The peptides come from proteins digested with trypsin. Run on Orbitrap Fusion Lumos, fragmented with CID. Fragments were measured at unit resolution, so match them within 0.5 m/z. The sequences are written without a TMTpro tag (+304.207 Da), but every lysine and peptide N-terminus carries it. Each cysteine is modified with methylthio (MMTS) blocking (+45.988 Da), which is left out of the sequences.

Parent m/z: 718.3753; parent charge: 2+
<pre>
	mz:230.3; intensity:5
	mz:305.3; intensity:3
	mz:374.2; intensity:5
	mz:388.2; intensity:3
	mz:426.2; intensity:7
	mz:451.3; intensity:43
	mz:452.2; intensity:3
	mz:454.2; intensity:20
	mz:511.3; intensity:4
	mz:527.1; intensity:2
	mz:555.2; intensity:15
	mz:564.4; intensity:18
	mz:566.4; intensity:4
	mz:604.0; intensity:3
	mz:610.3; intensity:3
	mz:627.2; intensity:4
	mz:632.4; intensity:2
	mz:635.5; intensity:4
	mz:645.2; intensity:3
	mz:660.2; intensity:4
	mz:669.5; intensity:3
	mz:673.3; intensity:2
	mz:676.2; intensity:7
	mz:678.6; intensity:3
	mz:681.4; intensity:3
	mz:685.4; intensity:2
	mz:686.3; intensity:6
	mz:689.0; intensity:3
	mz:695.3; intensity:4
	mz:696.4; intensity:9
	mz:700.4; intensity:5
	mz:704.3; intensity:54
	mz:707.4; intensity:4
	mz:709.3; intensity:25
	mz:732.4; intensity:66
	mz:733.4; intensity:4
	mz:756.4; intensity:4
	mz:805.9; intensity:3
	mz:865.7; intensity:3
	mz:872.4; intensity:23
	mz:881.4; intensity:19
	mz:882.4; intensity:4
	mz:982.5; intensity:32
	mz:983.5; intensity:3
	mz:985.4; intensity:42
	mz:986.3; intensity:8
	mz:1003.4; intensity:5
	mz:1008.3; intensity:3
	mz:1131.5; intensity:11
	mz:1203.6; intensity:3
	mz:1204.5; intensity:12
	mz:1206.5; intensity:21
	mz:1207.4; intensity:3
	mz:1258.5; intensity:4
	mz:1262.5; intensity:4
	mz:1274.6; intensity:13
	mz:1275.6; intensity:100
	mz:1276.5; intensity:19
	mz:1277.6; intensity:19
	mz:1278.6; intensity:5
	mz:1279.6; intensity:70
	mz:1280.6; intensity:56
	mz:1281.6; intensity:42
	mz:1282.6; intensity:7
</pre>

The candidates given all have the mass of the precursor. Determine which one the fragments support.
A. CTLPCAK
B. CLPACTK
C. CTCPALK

Candidate C. b and y ions matched to peaks: 6 for A, 4 for B and 11 for C.

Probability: 0.99
Peak identities:
732.4,y4
704.3,b3
451.3,y1
985.4,b6
982.5,y6
709.3,precursor-H2O^2
872.4,b5
454.2,b1
881.4,y5
564.4,y2
555.2,b2
986.3,b6+i
426.2,a1
676.2,a3
686.3,b3-H2O
882.4,y5+i
733.4,y4+i
635.5,y3
452.2,y1+i
983.5,y6+i